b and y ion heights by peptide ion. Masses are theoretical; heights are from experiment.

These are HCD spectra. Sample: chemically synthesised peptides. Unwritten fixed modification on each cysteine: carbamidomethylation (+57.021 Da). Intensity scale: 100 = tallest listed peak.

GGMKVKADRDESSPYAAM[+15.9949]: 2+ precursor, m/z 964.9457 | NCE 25
166.053 13 y1
237.090 16 y2
308.127 14 y3
374.186 10 b4
473.254 28 b5
568.244 57 y5
601.349 6 b6
655.276 10 y6
729.854 6 b14++
742.308 7 y7
787.413 13 b8
811.386 32 b15++
842.404 7 y15++
846.904 75 b16++
871.350 9 y8
882.423 100 b17++
1058.541 10 b10
1142.478 7 y10
1187.584 6 b11
1274.616 4 b12
1328.542 9 y12
1361.648 23 b13
1456.637 7 y13
1555.706 6 y14

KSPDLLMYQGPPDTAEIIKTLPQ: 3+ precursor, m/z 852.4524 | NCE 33
147.076 18 y1
216.134 3 b2
244.129 100 y2
357.213 4 y3
428.214 3 b4
541.298 3 b5
567.287 2 b10++
586.356 9 y5
654.382 8 b6
699.440 9 y6
711.896 12 y13++
740.406 2 y14++
772.377 2 b14++
785.423 11 b7
812.524 3 y7
872.417 2 b16++
941.567 3 y8
948.486 5 b8
1012.604 1 y9
1076.544 5 b9
1100.072 1 b20++
1133.566 8 b10
1325.731 2 y12

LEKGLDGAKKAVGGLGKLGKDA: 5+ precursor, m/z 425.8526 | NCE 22
205.082 5 y2
243.134 23 b2
252.145 25 y5++
271.171 4 b5++
328.684 36 b6++
338.870 2 y11+++
344.703 7 y7++
347.541 12 b10+++
371.229 5 b3
390.198 34 y4
401.245 5 y8++
404.243 11 b12+++
405.247 14 y13+++
423.250 9 b13+++
428.250 11 b4
429.756 7 y9++
447.945 5 y14+++
458.267 46 y10++
471.624 7 y15+++
490.631 98 y16+++
498.959 7 b16+++
503.282 27 y5
507.801 9 y11++
520.809 7 b10++
528.974 100 y17+++
541.334 21 b5
541.658 25 b17+++
556.327 7 b11++
585.676 34 y19+++
598.360 4 b19+++
607.367 5 y13++
656.361 9 b6
688.399 9 y7
747.936 5 b16++
792.957 4 y17++

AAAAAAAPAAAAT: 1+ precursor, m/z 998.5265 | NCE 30
143.081 2 b2
214.119 12 b3
285.156 26 b4
333.177 2 y4
356.193 49 b5
427.230 100 b6
498.267 39 b7
501.267 57 y6
572.304 10 y7
595.320 17 b8
666.357 16 b9
737.394 11 b10
808.431 5 b11

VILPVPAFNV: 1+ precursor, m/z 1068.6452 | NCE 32
213.160 16 b2
232.129 4 y2
326.244 8 b3
379.198 12 y3
423.297 10 b4
450.235 2 y4
522.365 3 b5
547.287 100 y5
646.356 2 y6
743.409 16 y7
856.493 7 y8

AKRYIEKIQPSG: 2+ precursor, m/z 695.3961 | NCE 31
163.071 14 y2
260.124 100 y3
356.240 4 b3
388.183 6 y4
445.266 7 b7++
501.808 17 b8++
565.838 32 b9++
614.364 8 b10++
629.362 2 y6
632.388 3 b5
657.880 6 b11++
761.430 21 b6
889.525 27 b7
1002.609 30 b8
1130.668 87 b9

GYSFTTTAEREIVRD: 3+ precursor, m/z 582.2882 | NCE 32
134.045 1 y1
221.092 13 b2
308.124 5 b3
394.225 3 y6++
494.265 3 y8++
502.298 2 y4
544.788 7 y9++
595.312 19 y10++
645.836 53 y11++
719.370 33 y12++
762.886 100 y13++